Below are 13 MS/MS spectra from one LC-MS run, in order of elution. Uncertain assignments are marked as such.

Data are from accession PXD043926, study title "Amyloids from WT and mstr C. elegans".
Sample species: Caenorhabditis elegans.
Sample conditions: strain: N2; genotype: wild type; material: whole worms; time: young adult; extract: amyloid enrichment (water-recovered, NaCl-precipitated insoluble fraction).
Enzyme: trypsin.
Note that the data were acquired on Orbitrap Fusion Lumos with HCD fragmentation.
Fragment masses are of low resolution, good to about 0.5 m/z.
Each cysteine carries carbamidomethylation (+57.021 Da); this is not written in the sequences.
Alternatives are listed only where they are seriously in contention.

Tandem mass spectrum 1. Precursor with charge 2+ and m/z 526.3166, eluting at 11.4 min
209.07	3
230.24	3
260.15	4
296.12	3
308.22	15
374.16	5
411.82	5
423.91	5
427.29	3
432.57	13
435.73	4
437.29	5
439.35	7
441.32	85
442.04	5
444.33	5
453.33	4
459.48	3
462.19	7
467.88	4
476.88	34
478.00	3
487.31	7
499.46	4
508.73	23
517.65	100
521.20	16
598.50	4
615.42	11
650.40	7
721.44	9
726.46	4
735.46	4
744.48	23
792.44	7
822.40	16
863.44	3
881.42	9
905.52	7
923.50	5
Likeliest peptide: VAHEKINLK
Certainty: 99%
Chemical formula: C47H82N14O13; Calculated mass: 1050.6186 Da; Explained intensity: 67%; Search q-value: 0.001
Fragment ions:
260.15,y2
374.16,y3
487.31,y4
615.42,y5
744.48,y6
881.42,y7
441.32,y7^2
476.88,y8^2
437.29,b4
792.44,b7
905.52,b8
726.46,y6-H2O
863.44,y7-H2O
650.40,a6
308.22,b3 or y5^2
517.65,precursor-H2O^2

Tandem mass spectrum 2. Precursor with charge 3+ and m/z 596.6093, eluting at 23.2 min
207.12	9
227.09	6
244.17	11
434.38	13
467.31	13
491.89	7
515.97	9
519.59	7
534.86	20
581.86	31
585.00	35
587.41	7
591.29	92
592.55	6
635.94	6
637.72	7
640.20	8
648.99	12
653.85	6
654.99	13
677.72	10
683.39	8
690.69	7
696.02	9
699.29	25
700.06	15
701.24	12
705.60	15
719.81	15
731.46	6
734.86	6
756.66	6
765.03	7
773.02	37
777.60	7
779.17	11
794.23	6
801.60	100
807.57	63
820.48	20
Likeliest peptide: WGFTKWDREDYER
Certainty: 99%
Chemical formula: C82H110N22O24; Calculated mass: 1786.8063 Da; Explained intensity: 49%; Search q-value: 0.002
Fragment ions:
467.31,y3
434.38,y6^2
491.89,y7^2
585.00,y8^2
648.99,y9^2
699.29,y10^2
773.02,y11^2
515.97,y11^3
801.60,y12^2
534.86,y12^3
244.17,b2
807.57,b12^2

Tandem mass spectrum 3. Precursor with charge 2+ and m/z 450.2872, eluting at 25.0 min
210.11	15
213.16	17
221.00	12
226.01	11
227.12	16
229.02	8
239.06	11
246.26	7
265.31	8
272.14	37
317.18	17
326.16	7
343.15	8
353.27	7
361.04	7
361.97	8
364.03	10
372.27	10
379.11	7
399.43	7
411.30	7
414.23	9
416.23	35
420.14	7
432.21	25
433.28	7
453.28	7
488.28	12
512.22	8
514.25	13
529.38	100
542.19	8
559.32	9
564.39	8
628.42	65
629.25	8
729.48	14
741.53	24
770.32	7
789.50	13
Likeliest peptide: SALVLVAAR
Certainty: 98%
Chemical formula: C40H74N12O11; Calculated mass: 898.5600 Da; Explained intensity: 51%; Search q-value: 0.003
Fragment ions:
246.26,y2
317.18,y3
416.23,y4
529.38,y5
265.31,y5^2
628.42,y6
741.53,y7
272.14,b3
512.22,y5-NH3
353.27,b4-H2O
629.25,y6 iso1

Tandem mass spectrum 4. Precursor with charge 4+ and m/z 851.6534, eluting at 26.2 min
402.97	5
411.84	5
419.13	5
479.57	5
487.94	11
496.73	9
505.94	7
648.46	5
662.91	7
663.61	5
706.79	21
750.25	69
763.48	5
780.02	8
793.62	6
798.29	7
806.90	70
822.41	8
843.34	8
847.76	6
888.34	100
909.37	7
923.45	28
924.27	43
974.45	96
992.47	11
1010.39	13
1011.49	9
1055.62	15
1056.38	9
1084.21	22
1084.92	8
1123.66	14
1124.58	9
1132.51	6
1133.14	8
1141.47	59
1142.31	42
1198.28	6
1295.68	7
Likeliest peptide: SSSRGPSYSTINGYTAYISSPSYVETESTRR
Certainty: 99%
Chemical formula: C145H223N41O54; Calculated mass: 3402.5964 Da; Explained intensity: 63%; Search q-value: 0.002
Fragment ions:
648.46,y5
662.91,y11^2
706.79,y12^2
750.25,y13^2
888.34,y15^2
923.45,y16^2
974.45,y17^2
1055.62,y18^2
1084.21,y19^2
1141.47,y20^2
822.41,b8
411.84,b8^2
909.37,b9
1010.39,b10
505.94,b10^2
780.02,b15^2
992.47,b10-H2O
1011.49,b10 iso1

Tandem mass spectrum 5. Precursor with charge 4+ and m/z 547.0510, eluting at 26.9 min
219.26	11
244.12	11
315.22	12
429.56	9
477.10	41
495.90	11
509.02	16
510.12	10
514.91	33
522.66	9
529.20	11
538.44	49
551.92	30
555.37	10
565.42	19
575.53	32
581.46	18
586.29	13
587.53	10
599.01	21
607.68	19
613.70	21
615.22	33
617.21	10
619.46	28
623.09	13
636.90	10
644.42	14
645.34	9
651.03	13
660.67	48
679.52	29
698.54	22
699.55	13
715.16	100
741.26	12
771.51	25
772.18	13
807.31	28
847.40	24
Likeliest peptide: ESLNEAIAEVLKGSSEKPRK
Certainty: 90%
Chemical formula: C93H161N27O33; Calculated mass: 2184.1750 Da; Explained intensity: 43%; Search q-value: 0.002
Fragment ions:
565.42,y10^2
615.22,y11^2
679.52,y12^2
715.16,y13^2
477.10,y13^3
771.51,y14^2
514.91,y14^3
807.31,y15^2
538.44,y15^3
644.42,b6

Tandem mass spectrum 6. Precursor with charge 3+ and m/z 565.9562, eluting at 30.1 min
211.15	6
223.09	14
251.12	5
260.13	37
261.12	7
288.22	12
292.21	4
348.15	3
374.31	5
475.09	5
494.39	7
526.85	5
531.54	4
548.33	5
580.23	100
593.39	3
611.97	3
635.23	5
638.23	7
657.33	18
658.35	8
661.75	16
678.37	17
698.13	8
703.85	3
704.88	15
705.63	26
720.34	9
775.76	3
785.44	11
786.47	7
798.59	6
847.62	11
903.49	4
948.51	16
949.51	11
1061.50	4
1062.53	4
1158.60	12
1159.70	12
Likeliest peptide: TWSYPIYKYVYGR
Certainty: 99%
Chemical formula: C84H114N18O20; Calculated mass: 1694.8457 Da; Explained intensity: 64%; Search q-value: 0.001
Fragment ions:
494.39,y4
657.33,y5
785.44,y6
948.51,y7
1061.50,y8
531.54,y8^2
1158.60,y9
580.23,y9^2
661.75,y10^2
704.88,y11^2
288.22,b2
635.23,b5
260.13,a2
720.34,a6
658.35,y5 iso1
786.47,y6 iso1
949.51,y7 iso1

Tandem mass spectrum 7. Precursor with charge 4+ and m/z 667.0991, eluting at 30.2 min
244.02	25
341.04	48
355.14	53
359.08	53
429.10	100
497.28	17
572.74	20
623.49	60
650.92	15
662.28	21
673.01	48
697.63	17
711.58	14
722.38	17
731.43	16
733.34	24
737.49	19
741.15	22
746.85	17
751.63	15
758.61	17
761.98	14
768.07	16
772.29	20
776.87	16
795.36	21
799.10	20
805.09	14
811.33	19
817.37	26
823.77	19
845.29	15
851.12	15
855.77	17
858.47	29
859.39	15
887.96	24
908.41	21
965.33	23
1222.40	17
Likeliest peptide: SFVRMDDGLGSGVVTASQPPRFTLK
Certainty: 90%
Chemical formula: C117H189N33O36S; Calculated mass: 2664.3694 Da; Explained intensity: 27%; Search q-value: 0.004
Fragment ions:
858.47,y7
572.74,y10^2
623.49,y11^2
673.01,y12^2
722.38,y13^2
965.33,y19^2
811.33,y23^3
908.41,b8
1222.40,b12
859.39,y7 iso1

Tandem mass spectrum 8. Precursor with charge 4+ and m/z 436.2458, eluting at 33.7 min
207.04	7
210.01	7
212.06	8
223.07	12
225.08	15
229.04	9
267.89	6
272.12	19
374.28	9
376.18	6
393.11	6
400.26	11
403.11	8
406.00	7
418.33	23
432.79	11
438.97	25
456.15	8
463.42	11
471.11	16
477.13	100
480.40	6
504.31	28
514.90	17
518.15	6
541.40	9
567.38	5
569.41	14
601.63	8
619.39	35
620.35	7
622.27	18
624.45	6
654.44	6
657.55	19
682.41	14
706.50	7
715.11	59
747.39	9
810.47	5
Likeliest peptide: EAIDALRLLKDTMPR
Certainty: 95%
Chemical formula: C75H132N22O23S; Calculated mass: 1740.9556 Da; Explained intensity: 61%; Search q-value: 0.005
Fragment ions:
272.12,y2
403.11,y3
504.31,y4
619.39,y5
747.39,y6
374.28,y6^2
622.27,y10^2
657.55,y11^2
438.97,y11^3
715.11,y12^2
477.13,y12^3
514.90,y13^3
432.79,b8-H2O^2 or y11-H2O^3
620.35,y5 iso1

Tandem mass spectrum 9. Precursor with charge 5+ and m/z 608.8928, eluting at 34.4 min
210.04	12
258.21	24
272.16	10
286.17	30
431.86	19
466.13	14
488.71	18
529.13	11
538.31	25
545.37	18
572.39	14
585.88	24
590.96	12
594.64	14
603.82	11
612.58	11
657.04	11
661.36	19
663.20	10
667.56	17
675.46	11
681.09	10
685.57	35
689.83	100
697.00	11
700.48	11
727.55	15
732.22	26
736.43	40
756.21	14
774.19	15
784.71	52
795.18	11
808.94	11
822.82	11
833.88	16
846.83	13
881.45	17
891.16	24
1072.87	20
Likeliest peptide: VWLDDHEHDLNVGDDHAFSLLHWAAK
Certainty: 90%
Chemical formula: C138H194N38O41; Calculated mass: 3039.4264 Da; Explained intensity: 26%; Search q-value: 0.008
Fragment ions:
612.58,y5
572.39,y10^2
756.21,y13^2
784.71,y14^2
833.88,y15^2
891.16,y16^2
594.64,y16^3
286.17,b2
272.16,y3-NH3
258.21,a2

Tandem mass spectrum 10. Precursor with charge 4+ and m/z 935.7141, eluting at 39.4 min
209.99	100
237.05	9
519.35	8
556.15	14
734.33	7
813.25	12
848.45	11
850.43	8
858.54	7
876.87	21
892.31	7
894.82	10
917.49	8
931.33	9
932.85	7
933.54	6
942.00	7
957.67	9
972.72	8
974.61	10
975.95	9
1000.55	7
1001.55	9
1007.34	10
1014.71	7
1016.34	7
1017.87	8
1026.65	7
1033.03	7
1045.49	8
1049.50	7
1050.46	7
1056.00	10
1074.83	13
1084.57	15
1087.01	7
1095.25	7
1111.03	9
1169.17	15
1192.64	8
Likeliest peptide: LLSVHENVMSIMM(ox)NILTAQQGTVEHEGDELKEK
Certainty: 10%
Close rivals: LLSVHENVMSIM(ox)MNILTAQQGTVEHEGDELKEK (10%); LLSVHENVM(ox)SIMMNILTAQQGTVEHEGDELKEK (5%); something else (75%)
These differ only in where the modification sits.
Fragment ions (top candidate):
1084.57,y9
892.31,b8
556.15,b10^2
1007.34,b18^2
1111.03,y20-H2O^2
931.33,precursor-H2O^4

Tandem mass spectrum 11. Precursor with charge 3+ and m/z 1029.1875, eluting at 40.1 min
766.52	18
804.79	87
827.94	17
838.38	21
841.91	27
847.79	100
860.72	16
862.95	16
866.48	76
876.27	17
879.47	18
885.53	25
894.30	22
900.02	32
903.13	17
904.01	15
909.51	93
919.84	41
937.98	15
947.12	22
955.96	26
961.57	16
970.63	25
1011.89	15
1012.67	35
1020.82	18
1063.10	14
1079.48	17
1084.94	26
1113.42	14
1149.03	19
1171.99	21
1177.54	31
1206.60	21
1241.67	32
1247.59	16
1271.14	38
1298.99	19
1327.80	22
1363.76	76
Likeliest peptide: GKPPIEGGEVDYKAFAHLITTGAQDELASA
Certainty: 50%
Close rivals: something else (50%)
Fragment ions:
1079.48,b11
955.96,b18^2
1011.89,b19^2
1113.42,b21^2
1177.54,b23^2
827.94,b24^3
1298.99,b25^2
866.48,b25^3
909.51,b26^3

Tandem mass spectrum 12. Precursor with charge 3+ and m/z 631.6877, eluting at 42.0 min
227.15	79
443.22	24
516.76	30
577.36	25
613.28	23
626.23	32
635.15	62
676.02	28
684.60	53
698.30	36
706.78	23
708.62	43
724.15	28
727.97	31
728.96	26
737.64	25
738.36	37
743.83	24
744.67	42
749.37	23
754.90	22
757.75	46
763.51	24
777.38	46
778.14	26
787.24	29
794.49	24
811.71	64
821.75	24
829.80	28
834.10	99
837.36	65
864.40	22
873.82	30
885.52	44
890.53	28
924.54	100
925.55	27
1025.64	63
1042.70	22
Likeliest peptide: LLISRDLLTKDVFWSS
Certainty: 99%
Chemical formula: C88H141N21O25; Calculated mass: 1892.0407 Da; Explained intensity: 49%; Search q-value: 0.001
Fragment ions:
777.38,y13^2
834.10,y14^2
890.53,y15^2
227.15,b2
698.30,b6
924.54,b8
1025.64,b9
577.36,b10^2
635.15,b11^2
684.60,b12^2
757.75,b13^2
794.49,b7-NH3
885.52,b15-H2O^2
749.37,b13-NH3^2 or b13-H2O^2
925.55,b8 iso1

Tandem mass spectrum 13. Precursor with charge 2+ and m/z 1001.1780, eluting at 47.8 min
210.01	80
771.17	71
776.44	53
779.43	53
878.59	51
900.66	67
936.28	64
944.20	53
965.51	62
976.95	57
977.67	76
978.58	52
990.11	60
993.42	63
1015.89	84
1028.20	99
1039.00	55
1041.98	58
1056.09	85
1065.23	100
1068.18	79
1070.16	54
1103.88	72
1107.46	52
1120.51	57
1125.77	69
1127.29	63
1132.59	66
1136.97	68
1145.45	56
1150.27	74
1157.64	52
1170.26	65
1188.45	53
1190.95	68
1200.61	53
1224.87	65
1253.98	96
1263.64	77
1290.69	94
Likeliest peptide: unidentified